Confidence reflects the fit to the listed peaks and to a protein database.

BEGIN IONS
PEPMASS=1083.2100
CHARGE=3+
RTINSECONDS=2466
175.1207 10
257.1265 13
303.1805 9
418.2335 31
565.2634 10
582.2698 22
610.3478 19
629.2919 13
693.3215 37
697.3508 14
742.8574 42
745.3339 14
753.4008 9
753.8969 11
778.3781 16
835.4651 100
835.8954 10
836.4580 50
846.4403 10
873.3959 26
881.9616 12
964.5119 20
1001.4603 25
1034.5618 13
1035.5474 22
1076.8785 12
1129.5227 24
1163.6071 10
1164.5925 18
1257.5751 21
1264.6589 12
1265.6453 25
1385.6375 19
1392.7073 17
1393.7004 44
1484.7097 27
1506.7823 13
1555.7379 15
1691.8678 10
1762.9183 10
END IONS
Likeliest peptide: (+42.01)-LYQHYQQQQQVAGGALGATEAQPQGHLQR (90%)
Chemical formula: C140H215N45O45
Monoisotopic mass: 3246.5919 Da
Source protein: Class A basic helix-loop-helix protein 15 (BHLHA15, Q7RTS1)
Residues: 149-177
Residues whose order the peaks leave open: L1-A15, G17-A18, A21-Q22, P23-Q24, G25-L27
Fragment assignments:
- 175.1207: y1
- 257.1265: int. AGGA
- 303.1805: y2
- 418.2335: y7(2+)
- 610.3478: y5
- 753.4008: y14(2+)
- 753.8969: y14(2+) isotope
- 835.4651: y7
- 1034.5618: y9
- 1163.6071: y10
- 1264.6589: y11
- 1392.7073: y13

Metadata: Sample from Homo sapiens. The digesting enzyme was trypsin. The experiment used HCD for fragmentation.